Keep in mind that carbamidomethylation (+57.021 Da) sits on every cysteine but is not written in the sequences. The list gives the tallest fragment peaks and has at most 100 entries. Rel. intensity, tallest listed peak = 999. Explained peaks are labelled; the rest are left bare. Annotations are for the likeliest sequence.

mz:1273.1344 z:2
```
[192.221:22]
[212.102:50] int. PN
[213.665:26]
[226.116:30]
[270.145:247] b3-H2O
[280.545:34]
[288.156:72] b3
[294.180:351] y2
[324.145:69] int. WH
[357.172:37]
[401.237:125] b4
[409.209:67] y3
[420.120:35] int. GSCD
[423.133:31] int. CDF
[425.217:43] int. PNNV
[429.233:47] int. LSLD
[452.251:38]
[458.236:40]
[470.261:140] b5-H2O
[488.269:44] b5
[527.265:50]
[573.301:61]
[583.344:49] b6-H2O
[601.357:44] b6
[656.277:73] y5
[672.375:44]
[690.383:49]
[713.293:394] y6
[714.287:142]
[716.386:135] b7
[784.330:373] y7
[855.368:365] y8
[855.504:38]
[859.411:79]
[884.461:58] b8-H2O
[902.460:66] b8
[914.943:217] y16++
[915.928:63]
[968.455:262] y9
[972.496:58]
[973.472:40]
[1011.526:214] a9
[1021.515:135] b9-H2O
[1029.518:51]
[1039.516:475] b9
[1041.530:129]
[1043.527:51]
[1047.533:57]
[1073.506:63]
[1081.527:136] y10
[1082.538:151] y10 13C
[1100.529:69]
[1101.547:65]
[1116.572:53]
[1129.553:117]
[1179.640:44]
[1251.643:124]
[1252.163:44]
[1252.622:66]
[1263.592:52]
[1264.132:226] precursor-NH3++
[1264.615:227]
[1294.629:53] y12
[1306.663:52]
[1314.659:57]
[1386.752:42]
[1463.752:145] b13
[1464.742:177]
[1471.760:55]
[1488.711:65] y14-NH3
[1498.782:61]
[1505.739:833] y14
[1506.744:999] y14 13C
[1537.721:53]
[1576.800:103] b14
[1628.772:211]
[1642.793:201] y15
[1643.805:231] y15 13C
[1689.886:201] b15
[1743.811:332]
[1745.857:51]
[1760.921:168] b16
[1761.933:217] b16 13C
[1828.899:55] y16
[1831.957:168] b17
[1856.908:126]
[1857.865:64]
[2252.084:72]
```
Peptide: STVLSLDWHPNNVLLAAGSCDFK selected as M+1, probability 0.90
Matched intensity: 70%; Precursor neutral mass: 2544.254 Da (M+1 peak); Order not shown by the fragments: S1-V3, P10-N11, N12-V13, S19-C20, F22-K23

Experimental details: Sample: Homo sapiens. Recorded for this sample: strain: LoVo. Digestion enzyme: trypsin. Fragmentation by HCD.